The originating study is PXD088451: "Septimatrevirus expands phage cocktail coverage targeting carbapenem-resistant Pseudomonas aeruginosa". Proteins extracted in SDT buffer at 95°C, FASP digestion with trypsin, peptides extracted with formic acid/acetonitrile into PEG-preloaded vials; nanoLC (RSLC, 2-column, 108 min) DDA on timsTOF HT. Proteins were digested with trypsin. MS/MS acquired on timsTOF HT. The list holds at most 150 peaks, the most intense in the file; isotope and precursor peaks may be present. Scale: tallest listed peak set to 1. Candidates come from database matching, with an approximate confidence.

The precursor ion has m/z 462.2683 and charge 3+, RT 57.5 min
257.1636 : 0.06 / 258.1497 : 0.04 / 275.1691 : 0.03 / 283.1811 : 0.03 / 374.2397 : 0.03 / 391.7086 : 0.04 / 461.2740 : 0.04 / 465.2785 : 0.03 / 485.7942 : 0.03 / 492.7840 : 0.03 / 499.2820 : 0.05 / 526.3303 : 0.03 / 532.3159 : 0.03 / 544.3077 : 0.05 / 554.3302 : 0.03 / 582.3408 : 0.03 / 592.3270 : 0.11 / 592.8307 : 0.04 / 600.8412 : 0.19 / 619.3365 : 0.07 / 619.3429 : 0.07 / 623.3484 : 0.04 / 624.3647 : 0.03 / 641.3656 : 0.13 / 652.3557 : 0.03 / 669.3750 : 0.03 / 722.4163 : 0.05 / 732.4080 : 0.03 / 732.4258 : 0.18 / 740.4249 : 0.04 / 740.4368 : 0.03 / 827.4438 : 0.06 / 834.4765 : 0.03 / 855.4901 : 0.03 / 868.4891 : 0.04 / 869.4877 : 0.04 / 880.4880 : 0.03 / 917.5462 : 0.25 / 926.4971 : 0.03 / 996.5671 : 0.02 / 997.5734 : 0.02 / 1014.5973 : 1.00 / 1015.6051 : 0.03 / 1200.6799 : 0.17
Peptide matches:
* ALWPK(cam)LSASVQK | good, 90%
Mods: carbamidomethylation on K5
Formula: C64H105N17O17
Calculated monoisotopic mass: 1383.7874 Da
Precursor mass error: -3.1 ppm
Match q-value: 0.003
Source protein: Virion protein (A0A6M4B745)
Residues: 222-233
Precursor neutral mass: 1383.783 Da
Order not shown by the fragments: A1-L2, A8-S9, Q11-K12
Interpreted peaks: 1014.5973 = y9, 917.5462 = y8, 600.8412 = y10^2, 732.4258 = y7, 1200.6799 = y10, 641.3656 = internal PK(cam)LSAS, 592.3270 = y10-NH3^2, 619.3429 = y6, 257.1636 = y2-H2O, 499.2820 = y9-NH3^2, 592.8307 = y10-NH3^2 13C, 258.1497 = y2-NH3, 374.2397 = y3, 275.1691 = y2, 554.3302 = internal PK(cam)LSA, 532.3159 = y5, 1015.6051 = y9 13C, 582.3408 = internal LWPK(cam)